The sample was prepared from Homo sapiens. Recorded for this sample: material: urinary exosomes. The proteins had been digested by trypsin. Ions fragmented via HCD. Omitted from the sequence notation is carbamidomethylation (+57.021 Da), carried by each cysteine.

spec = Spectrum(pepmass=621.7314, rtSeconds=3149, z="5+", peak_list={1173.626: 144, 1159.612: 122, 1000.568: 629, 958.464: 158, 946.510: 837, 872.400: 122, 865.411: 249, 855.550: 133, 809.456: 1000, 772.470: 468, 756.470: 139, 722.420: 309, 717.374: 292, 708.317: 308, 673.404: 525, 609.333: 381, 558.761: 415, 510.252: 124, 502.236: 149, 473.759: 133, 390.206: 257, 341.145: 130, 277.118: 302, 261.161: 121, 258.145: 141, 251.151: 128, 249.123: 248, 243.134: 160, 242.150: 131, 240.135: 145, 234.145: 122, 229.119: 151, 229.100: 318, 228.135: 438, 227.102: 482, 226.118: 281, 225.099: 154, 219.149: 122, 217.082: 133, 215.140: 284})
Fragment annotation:
* 609.333 = y5
* 722.420 = y6 +L
* 809.456 = y7 +S
* 946.510 = y8 +H
* 473.759 = y8^2
* 1173.626 = y10 +NL
* 510.252 = b5-H2O
Best candidate: LSPETSLHEAHNLFELLNLHSLFVTSR
Chance of being right: 0.60
Measured neutral mass: 3103.621 Da